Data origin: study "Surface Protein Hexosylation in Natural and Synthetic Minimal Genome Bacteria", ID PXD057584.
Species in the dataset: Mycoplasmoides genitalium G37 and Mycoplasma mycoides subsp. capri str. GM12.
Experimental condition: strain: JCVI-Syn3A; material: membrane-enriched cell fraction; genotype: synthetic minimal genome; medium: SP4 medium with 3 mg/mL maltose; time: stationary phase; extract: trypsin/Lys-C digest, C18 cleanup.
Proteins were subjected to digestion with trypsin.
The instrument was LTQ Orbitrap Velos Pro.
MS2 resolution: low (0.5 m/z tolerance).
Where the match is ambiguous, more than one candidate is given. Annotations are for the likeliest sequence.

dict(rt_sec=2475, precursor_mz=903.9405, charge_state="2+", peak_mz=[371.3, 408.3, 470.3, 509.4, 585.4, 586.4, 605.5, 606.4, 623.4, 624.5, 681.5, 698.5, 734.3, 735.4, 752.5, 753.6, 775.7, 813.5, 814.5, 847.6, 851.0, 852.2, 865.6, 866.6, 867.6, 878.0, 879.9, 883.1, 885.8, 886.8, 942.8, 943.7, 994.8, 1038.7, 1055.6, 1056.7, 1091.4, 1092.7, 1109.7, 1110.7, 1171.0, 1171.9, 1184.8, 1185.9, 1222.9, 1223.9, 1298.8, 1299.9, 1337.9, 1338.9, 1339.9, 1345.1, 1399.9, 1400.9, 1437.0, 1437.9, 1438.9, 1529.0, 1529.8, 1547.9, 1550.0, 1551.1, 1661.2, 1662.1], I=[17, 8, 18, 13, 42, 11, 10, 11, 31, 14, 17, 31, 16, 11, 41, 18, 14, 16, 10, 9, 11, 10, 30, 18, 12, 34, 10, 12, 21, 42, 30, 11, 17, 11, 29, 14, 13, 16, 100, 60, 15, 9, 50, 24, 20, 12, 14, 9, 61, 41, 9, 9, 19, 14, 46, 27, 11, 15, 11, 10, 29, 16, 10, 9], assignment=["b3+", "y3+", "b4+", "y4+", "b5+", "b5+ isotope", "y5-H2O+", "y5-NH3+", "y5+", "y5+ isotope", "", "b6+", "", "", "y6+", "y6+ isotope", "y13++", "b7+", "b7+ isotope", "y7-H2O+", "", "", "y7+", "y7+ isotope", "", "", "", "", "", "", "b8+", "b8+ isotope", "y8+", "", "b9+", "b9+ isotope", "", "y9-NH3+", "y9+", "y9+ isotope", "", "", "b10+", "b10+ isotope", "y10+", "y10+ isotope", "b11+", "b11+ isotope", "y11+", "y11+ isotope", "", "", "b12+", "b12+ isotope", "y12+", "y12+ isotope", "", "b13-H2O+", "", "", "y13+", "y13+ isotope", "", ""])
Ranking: {"[Carbamidomethyl]-AEIVDIDELENTFNK": 0.70}